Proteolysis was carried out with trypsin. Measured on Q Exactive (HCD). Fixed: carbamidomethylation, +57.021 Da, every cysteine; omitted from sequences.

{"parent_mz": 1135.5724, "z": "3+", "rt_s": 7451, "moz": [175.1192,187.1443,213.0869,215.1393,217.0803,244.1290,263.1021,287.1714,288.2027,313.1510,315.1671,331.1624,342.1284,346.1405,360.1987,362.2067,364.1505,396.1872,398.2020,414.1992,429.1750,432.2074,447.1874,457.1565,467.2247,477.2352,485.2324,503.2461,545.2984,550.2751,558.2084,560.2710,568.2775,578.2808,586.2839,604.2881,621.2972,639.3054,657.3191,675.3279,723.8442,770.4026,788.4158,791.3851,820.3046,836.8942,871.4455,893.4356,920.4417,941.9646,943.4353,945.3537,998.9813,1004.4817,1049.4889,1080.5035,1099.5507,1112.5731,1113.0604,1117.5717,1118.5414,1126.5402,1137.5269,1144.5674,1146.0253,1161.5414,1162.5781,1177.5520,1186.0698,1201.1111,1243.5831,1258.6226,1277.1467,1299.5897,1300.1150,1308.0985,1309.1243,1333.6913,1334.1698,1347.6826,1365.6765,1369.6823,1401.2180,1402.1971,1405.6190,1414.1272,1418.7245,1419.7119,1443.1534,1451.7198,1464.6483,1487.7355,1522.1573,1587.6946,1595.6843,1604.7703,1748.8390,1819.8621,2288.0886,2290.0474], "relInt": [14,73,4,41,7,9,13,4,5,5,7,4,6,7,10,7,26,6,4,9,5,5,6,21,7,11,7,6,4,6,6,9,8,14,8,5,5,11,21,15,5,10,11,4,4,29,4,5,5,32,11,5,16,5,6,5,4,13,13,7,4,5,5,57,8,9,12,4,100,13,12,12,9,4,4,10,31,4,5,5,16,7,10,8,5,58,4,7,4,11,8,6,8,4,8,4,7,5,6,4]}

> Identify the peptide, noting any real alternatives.
SGVSTATAITDIPSGNLAGSGEAGKLEEVM[+15.9949]QELR, 99%

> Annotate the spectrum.
* 175.12 = y1
* 244.13 = b3
* 288.20 = y2
* 313.15 = b4-H2O
* 331.16 = b4
* 414.20 = b5-H2O
* 432.21 = b5
* 485.23 = b6-H2O
* 503.25 = b6
* 545.30 = y4
* 586.28 = b7-H2O
* 604.29 = b7
* 657.32 = b8-H2O
* 675.33 = b8
* 770.40 = b9-H2O
* 788.42 = b9
* 871.45 = b10-H2O
* 920.44 = y7
* 1004.48 = b11
* 1049.49 = y8
* 1099.55 = b12-H2O
* 1113.06 = b25-H2O 2+
* 1117.57 = b12
* 1144.57 = y22 2+
* 1162.58 = y9
* 1201.11 = y23 2+
* 1258.62 = y24 2+
* 1300.12 = y25-H2O 2+
* 1309.12 = y25 2+
* 1347.68 = y11
* 1365.68 = y26 2+
* 1401.22 = y27 2+
* 1418.72 = y12
* 1451.72 = y28 2+
* 1604.77 = y14
* 1748.84 = y16
* 1819.86 = y17
* 2288.09 = y22

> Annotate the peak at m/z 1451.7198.
The ion observed at m/z 1451.7198 is y28 2+. It represents the last 28 residues (TAITDIPSGNLAGSGEAGKLEEVMQELR), charge 2+.